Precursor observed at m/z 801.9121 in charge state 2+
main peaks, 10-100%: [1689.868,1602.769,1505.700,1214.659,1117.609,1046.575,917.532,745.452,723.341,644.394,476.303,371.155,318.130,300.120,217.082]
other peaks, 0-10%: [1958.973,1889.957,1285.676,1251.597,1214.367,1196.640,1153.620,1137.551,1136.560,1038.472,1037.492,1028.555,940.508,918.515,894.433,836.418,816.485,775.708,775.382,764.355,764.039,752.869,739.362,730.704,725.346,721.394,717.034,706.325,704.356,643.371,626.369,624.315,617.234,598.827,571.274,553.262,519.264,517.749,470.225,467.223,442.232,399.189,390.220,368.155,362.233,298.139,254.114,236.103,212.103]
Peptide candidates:
* SETAPAETATPAPVEK[Label:2H(4)]	99%
Modifications: a SILAC label on K16; Formula: C68H107[2H]4N17O27; Calculated mass: 1601.8086 Da; Precursor mass error: +0.6 ppm; Bonds covered: 10 of 15; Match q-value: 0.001; Protein match: Histone H1.5 (H1-5, P16401); Protein's organism: Homo sapiens; Observed mass: 1601.810 Da
Fragment assignments:
217.082,b2+
298.139,int(PAE)
300.120,b3-H2O+
318.130,b3+
371.155,b4-H2O+
399.189,int(ETAP)
470.225,int(PAETA)
476.303,y4+
571.274,int(PAETAT)
598.827,y12-H2O++
626.369,y6-H2O+
644.394,y6+
745.452,y7+
816.485,y8+
917.532,y9+
1028.555,y10-H2O+
1038.472,b11-H2O+
1046.575,y10+
1117.609,y11+
1196.640,y12-H2O+
1214.659,y12+
1285.676,y13+

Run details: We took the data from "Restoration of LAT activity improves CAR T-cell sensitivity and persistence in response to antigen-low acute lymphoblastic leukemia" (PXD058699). The sample was prepared from Homo sapiens. The proteins underwent trypsin digestion. Acquired on Q Exactive HF-X. Fragments with a clear isotope pattern were recalculated as singly charged ions.